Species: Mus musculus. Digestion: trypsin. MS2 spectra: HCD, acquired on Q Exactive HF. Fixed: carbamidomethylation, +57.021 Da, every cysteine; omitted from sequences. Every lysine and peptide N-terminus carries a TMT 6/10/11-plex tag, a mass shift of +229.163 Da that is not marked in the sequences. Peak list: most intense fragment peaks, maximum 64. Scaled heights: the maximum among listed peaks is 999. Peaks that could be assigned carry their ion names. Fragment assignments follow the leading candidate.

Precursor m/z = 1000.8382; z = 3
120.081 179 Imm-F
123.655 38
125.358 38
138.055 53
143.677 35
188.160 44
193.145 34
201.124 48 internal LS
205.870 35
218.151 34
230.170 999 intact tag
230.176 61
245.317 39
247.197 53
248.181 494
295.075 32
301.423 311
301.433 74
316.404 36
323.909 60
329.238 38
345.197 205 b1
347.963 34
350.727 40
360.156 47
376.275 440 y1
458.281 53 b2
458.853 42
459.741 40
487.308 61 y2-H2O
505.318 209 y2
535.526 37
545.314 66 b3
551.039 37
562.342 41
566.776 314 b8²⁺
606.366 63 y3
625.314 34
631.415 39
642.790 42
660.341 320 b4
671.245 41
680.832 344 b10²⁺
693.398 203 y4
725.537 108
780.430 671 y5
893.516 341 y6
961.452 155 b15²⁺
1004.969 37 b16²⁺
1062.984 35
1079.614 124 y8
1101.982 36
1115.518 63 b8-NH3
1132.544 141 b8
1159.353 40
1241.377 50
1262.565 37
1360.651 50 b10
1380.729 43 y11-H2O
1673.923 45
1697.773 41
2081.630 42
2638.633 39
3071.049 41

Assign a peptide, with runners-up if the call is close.
DLSDRSNDIDLEGFDSVISSTEK - 99%

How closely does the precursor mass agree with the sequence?
The theoretical m/z is 1000.8398, which gives an error of -1.6 ppm.

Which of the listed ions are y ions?
y1, y2, y3, y4, y5, y6 and y8.

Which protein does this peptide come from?
SH3 domain-containing kinase-binding protein 1 (Sh3kbp1, Q8R550), residues 497 to 519.

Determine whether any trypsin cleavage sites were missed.
Yes: after R5 (1 in all).